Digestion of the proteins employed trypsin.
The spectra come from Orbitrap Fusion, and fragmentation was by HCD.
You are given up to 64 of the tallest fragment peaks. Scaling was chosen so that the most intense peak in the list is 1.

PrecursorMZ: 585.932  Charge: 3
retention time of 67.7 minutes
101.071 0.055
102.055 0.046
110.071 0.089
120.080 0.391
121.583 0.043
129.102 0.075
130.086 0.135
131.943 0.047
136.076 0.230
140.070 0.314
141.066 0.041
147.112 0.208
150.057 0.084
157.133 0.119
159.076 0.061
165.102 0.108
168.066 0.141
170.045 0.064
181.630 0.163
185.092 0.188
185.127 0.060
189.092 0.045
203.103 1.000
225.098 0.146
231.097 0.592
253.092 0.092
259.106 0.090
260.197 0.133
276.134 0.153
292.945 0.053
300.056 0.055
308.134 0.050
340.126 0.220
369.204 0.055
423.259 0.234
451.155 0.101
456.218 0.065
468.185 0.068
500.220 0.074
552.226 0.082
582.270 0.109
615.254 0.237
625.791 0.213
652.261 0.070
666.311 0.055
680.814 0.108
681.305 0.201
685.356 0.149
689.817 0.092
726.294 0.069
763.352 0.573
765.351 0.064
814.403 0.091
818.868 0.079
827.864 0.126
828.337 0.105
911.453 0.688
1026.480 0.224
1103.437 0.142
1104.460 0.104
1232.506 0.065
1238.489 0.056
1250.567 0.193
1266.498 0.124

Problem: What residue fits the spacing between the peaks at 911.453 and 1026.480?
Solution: The two peaks differ by 115.027; this matches aspartate (D), residue mass 115.027.

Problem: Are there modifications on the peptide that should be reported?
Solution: Nope.

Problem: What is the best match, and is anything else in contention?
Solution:
- TEFQSHDPEFDYLK (0.99)

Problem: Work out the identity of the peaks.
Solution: 101.071 [imm Q]; 102.055 [imm E]; 110.071 [imm H]; 120.080 [imm F]; 129.102 [y(1)-H2O]; 130.086 [y(1)-NH3]; 136.076 [imm Y]; 147.112 [y(1)]; 203.103 [a(2)]; 225.098 [int. SH]; 231.097 [b(2)]; 253.092 [int. HD]; 260.197 [y(2)]; 276.134 [int. FQ]; 340.126 [int. SHD]; 423.259 [y(3)]; 468.185 [int. QSHD]; 582.270 [y(9) 2+]; 625.791 [y(10) 2+]; 652.261 [int. PEFDY]; 680.814 [y(11)-H2O 2+]; 681.305 [y(11)-NH3 2+]; 685.356 [y(5)]; 689.817 [y(11) 2+]; 763.352 [y(12) 2+]; 765.351 [int. PEFDYL]; 814.403 [y(6)]; 818.868 [y(13)-H2O 2+]; 827.864 [y(13) 2+]; 911.453 [y(7)]; 1026.480 [y(8)]; 1250.567 [y(10)]

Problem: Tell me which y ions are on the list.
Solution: y1, y2, y3, y5, y6, y7, y8, y9, y10, y11, y12 and y13.

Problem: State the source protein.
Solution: Serine/threonine protein phosphatase 2A 55 kDa regulatory subunit B alpha isoform (PP2AB1, Q38821), residues 96 to 109 (not unique: other genes encoding it, 3).

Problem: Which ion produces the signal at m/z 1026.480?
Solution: The peak at m/z 1026.480 belongs to y(8), i.e. the last 8 residues (DPEFDYLK), charge 1+.

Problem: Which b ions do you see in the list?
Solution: b2.